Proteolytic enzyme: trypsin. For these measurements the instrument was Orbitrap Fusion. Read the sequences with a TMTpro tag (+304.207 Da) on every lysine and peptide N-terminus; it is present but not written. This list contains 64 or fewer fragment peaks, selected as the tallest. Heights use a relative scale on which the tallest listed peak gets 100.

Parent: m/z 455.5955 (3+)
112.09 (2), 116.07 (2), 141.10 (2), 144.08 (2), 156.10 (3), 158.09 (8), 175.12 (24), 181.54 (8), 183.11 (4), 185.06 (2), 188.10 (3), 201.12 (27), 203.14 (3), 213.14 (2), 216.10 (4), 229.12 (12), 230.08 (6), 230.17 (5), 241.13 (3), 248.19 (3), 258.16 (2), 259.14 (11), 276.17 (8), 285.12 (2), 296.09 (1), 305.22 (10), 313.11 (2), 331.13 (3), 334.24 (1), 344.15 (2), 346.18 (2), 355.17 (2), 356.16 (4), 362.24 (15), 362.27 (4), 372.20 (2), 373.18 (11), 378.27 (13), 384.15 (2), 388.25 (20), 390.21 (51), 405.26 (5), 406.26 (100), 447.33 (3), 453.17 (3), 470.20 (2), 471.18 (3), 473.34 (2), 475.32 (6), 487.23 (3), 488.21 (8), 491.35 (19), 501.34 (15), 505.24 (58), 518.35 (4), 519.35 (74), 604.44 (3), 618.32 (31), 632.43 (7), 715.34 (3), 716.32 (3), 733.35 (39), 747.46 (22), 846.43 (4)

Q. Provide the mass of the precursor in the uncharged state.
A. A neutral mass of 1363.765 Da follows from (m/z − 1.00728) × 3.

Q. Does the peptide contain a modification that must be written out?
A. No, there is none to report.

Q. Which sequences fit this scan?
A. {"TLLDIDNTR": "confident"}

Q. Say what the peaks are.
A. 112.09 -> Imm-R-17, 158.09 -> y1-17, 175.12 -> y1, 188.10 -> int. NT-28, 201.12 -> int. LD-28, 216.10 -> int. NT, 229.12 -> int. LD, 230.08 -> int. DN, 258.16 -> y2-18, 259.14 -> y2-17, 276.17 -> y2, 305.22 -> cleaved tag, 313.11 -> int. DNT-18, 331.13 -> int. DNT, 344.15 -> int. DID, 372.20 -> y3-18, 373.18 -> y3-17, 378.27 -> a1, 390.21 -> y3, 406.26 -> b1, 487.23 -> y4-18, 488.21 -> y4-17, 491.35 -> a2, 501.34 -> b2-18, 505.24 -> y4, 519.35 -> b2, 604.44 -> a3, 618.32 -> y5, 632.43 -> b3, 715.34 -> y6-18, 716.32 -> y6-17, 733.35 -> y6, 747.46 -> b4, 846.43 -> y7

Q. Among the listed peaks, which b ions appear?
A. b1, b2, b3 and b4.